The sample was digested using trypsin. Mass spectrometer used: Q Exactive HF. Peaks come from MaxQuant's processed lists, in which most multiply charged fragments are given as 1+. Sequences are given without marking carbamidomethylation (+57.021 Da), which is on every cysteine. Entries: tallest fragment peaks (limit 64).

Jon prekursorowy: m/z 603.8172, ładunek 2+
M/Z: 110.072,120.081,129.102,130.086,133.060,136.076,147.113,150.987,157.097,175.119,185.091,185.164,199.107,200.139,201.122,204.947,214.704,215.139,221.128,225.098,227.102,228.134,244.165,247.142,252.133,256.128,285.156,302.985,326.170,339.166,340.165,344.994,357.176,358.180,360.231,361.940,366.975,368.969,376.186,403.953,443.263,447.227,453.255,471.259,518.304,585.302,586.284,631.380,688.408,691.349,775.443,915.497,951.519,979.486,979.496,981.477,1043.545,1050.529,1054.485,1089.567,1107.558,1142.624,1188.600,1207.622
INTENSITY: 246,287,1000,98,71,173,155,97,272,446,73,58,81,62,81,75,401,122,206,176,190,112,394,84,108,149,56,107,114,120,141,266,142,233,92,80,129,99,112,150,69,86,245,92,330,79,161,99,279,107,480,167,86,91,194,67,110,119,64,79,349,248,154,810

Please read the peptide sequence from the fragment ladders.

The 2+ precursor ion, m/z 603.8172, has neutral mass 1205.620 Da.

Reading from the C-terminal end, the y series starts at water plus a proton (19.018):
y1 175.119: +156.101 = R
y3 360.231: +185.112 = possibly G + K (order not shown)
y5 518.304: +158.073 = possibly A + S, or G + T (order not shown)
y6 631.380: +113.076 = L/I
y7 688.408: +57.028 = G
y8 775.443: +87.035 = S
y10 979.496: +204.053 = possibly G + M(+15.99) (order not shown)
y11 1050.529: +71.033 = A
y12 1107.558: +57.029 = G
Last y ion to MH+: 99.07 = V

Reading the b ions from the N-terminus, with a proton (1.007) as the start:
b(n) 157.097: +156.090 = possibly R, or G + V (order not shown)
b(n) 228.134: +71.037 = A
b(n) 285.156: +57.022 = G

Given the precursor mass, the b ion at 285.156 and the y ion at 775.443 break bonds that are 147.04 apart: M(+15.99)

That gives VGAGM[Oxidation]SGL<158.073><185.112>R; these steps do not settle the rest. L is written for L/I.

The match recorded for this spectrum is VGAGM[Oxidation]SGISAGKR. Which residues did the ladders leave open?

SA accounts for the 158.073 gap (calc. 158.069).
GK accounts for the 185.112 gap (calc. 185.116).
Calculated mass 1205.619 Da; observed 1205.620 Da.

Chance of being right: 0.99
Peak assignments: 129.102 -> a2; 157.097 -> b2; 175.119 -> y1; 200.139 -> a3; 228.134 -> b3; 285.156 -> b4; 360.231 -> y3; 518.304 -> y5; 631.380 -> y6; 688.408 -> y7; 775.443 -> y8; 915.497 -> y10-64; 979.496 -> y10; 1050.529 -> y11; 1107.558 -> y12